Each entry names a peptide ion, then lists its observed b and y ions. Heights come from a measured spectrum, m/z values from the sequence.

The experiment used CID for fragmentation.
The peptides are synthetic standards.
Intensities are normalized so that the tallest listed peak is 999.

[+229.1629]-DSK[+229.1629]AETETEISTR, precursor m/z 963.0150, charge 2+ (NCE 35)
[345.197, 40] b1
[363.199, 10] y3
[476.283, 80] y4
[605.325, 10] y5
[610.332, 20] b7(2+)
[660.856, 10] b8(2+)
[706.373, 90] y6
[725.377, 90] b9(2+)
[747.404, 20] y11(2+)
[781.919, 110] b10(2+)
[789.487, 30] b3
[790.920, 999] y12(2+)
[835.416, 10] y7
[860.524, 40] b4
[875.959, 50] b12(2+)
[936.463, 90] y8
[989.567, 50] b5
[1065.506, 30] y9
[1090.615, 10] b6
[1136.543, 50] y10
[1219.657, 80] b7
[1320.705, 10] b8
[1449.747, 60] b9
[1562.831, 30] b10
[1580.833, 30] y12
[1649.863, 10] b11
[1750.911, 20] b12

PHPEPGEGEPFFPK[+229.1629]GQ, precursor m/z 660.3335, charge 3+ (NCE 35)
[231.111, 20] b4(2+)
[235.119, 40] b2
[329.708, 190] y4(2+)
[332.172, 10] b3
[372.669, 20] b7(2+)
[401.180, 20] b8(2+)
[403.242, 310] y5(2+)
[461.214, 110] b4
[465.701, 100] b9(2+)
[476.776, 20] y6(2+)
[514.228, 120] b10(2+)
[525.303, 999] y7(2+)
[558.267, 140] b5
[561.356, 130] y3
[587.762, 460] b11(2+)
[589.824, 90] y8(2+)
[618.335, 80] y9(2+)
[682.856, 20] y10(2+)
[709.822, 20] b13(2+)
[744.331, 100] b7
[759.893, 120] y12(2+)
[801.353, 40] b8
[805.477, 210] y5
[824.414, 30] y13(2+)
[872.941, 110] y14(2+)
[888.451, 100] b14(2+)
[916.962, 100] b15(2+)
[930.395, 470] b9
[941.470, 20] y15(2+)
[952.545, 40] y6
[1049.598, 70] y7
[1174.516, 120] b11
[1321.585, 70] b12

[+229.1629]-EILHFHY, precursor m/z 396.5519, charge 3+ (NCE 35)
[182.081, 699] y1
[302.137, 909] y4(2+)
[319.140, 170] y2
[359.213, 390] b1
[361.724, 340] b4(2+)
[415.221, 140] y6(2+)
[435.258, 310] b5(2+)
[466.208, 410] y3
[472.297, 949] b2
[503.787, 999] b6(2+)
[585.381, 689] b3
[603.267, 430] y4
[716.352, 20] y5
[722.440, 80] b4
[869.508, 210] b5

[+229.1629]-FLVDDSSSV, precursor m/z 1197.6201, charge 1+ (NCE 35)
[377.239, 100] b1
[490.323, 200] b2
[589.391, 240] b3
[704.418, 649] b4
[819.445, 999] b5
[821.389, 20] y8
[906.477, 230] b6
[993.509, 280] b7
[1080.541, 250] b8

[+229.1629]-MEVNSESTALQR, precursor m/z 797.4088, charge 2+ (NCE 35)
[303.178, 50] y2
[361.211, 340] b1
[416.262, 50] y3
[446.230, 10] y8(2+)
[487.299, 100] y4
[490.253, 999] b2
[503.252, 30] y9(2+)
[588.346, 140] y5
[589.322, 500] b3
[675.378, 889] y6
[703.365, 519] b4
[790.397, 90] b5
[804.421, 80] y7
[891.453, 470] y8
[919.439, 689] b6
[1005.496, 699] y9
[1006.471, 480] b7
[1104.564, 779] y10
[1107.519, 200] b8
[1178.556, 370] b9
[1233.607, 559] y11
[1291.640, 300] b10
[1419.699, 300] b11

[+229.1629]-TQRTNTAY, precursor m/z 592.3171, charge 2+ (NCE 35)
[182.081, 75] y1
[253.118, 75] y2
[331.218, 75] b1
[358.716, 94] b4(2+)
[415.738, 226] b5(2+)
[427.212, 94] y7(2+)
[459.276, 132] b2
[466.262, 679] b6(2+)
[468.209, 57] y4
[501.780, 999] b7(2+)
[569.257, 264] y5
[615.378, 57] b3
[716.425, 38] b4
[725.358, 57] y6
[830.468, 57] b5
[853.416, 132] y7
[931.516, 38] b6
[1002.553, 57] b7

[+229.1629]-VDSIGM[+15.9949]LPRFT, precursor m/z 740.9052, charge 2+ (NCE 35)
[329.239, 90] b1
[444.266, 999] b2
[520.288, 40] y4
[531.298, 20] b3
[576.790, 10] y10(2+)
[607.842, 100] b9(2+)
[633.372, 40] y5
[644.382, 20] b4
[681.376, 180] b10(2+)
[701.403, 50] b5
[837.429, 10] y7
[848.439, 20] b6
[950.513, 10] y8
[961.523, 60] b7
[1037.545, 609] y9
[1152.572, 70] y10

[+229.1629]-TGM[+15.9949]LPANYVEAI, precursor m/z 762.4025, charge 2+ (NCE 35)
[331.218, 43] b1
[332.182, 174] y3
[431.250, 130] y4
[535.275, 87] b3
[594.313, 87] y5
[648.359, 956] b4
[708.356, 261] y6
[745.412, 999] b5
[816.449, 130] b6
[876.446, 217] y8
[930.492, 261] b7
[1093.555, 261] b8
[1192.623, 130] b9
[1193.587, 521] y11